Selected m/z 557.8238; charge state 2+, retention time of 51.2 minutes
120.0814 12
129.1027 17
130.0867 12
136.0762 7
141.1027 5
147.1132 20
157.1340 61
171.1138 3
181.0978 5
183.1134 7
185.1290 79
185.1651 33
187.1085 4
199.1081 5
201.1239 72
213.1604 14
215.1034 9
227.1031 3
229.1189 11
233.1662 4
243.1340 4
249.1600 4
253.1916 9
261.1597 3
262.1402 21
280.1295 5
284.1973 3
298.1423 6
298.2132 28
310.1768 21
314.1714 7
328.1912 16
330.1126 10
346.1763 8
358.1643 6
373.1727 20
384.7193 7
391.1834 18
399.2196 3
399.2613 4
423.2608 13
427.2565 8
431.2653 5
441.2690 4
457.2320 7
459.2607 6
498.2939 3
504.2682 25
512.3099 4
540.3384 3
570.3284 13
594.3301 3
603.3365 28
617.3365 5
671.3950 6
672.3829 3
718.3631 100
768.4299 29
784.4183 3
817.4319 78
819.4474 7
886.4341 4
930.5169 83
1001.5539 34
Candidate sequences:
1. LALVDVIEDK: 0.50
2. LALVDVLEDK: 0.50
Ion assignments (first sequence):
y6	718.3631
y8	930.5169
b2	185.1290
y7	817.4319
a2	157.1340
y9	1001.5539
internal LV-CO	185.1651
y5	603.3365
b3	298.2132
y4	504.2682
y2	262.1402
y3-H2O	373.1727
y1	147.1132
y3	391.1834
y1-H2O	129.1027
internal LV	213.1604
y1-NH3	130.0867
internal VD	215.1034
internal LVDV	427.2565
internal VDV	314.1714
internal DVIE	457.2320
internal IED	358.1643
internal IE	243.1340
internal VD-CO	187.1085
b5	512.3099
internal ALV	284.1973

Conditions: Taxonomy: Homo sapiens. Method used for fragmentation: HCD.